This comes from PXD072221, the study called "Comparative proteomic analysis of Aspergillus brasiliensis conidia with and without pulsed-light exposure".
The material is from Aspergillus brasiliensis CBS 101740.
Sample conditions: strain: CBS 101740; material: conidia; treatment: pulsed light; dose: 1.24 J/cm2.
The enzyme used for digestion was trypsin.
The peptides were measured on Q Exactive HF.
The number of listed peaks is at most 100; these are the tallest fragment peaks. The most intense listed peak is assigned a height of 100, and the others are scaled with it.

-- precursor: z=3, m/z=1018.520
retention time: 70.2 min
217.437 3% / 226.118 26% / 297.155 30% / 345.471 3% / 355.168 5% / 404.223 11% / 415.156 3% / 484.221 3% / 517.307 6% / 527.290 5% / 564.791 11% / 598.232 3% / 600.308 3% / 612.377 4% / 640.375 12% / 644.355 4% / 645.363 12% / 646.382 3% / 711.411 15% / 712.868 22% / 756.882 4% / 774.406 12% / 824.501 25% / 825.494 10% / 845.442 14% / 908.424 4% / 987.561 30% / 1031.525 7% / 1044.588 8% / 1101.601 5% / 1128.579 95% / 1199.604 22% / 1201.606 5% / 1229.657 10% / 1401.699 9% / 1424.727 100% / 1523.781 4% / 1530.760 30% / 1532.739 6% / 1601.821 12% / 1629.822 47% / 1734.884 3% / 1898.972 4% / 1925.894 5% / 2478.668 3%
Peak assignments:
404.22  y4
517.31  y5
645.36  y7
774.41  y8
845.44  y9
1031.53  y10
1128.58  y11
564.79  y11 2+
1199.60  y12
600.31  y12 2+
1424.73  y14
712.87  y14 2+
1523.78  y15
527.29  b4
640.38  b5
711.41  b6
824.50  b7
987.56  b8
1044.59  b9
1101.60  b10
1229.66  b11
1401.70  b13
1530.76  b14
1629.82  b15
756.88  b14-H2O 2+
612.38  a5
1601.82  a15
226.12  int PQ
297.16  int PQA
484.22  int PWAE
Candidate: RIEQIALYGGQGDEVPQAPWAEGAIGTAR
ID confidence: 0.99
Formula: C134H209N39O43
Cleavages seen: 19 of 28
Protein: Oxidoreductase molybdopterin-binding domain-containing protein (ASPBRDRAFT_173972, A0A1L9UNY7)
Protein positions: 243-271
Taxon: Aspergillus brasiliensis
Observed mass: 3052.538 Da
Residues the ladder does not order: R1-Q4, G12-D13, P16-Q17, G23-A24, G26-R29